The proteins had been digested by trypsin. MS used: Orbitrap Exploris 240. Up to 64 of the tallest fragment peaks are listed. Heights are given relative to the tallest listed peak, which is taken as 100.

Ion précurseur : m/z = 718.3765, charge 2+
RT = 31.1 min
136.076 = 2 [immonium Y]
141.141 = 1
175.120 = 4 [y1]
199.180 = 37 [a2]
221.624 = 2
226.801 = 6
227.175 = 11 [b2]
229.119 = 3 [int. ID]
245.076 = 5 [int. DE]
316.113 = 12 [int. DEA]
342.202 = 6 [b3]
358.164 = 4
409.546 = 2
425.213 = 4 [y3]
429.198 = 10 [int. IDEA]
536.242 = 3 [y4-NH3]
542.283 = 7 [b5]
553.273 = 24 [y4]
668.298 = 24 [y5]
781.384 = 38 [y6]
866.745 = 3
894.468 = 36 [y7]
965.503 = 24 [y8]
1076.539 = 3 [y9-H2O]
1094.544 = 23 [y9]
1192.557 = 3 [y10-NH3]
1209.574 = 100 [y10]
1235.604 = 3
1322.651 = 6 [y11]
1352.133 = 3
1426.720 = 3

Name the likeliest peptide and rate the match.
LIDEALLDQYSR
Assignment confidence: very strong

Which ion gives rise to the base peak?
At m/z 1209.574: y10, corresponding to the last 10 residues (DEALLDQYSR), charge 1+.

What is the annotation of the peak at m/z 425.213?
The peak at m/z 425.213 belongs to y3, i.e. the last 3 residues (YSR), charge 1+.

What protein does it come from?
Periplasmic chaperone PpiD (G1W59_19000, A0A718VLR6, Salmonella typhimurium), residues 95 to 106 (shared; other genes: 11).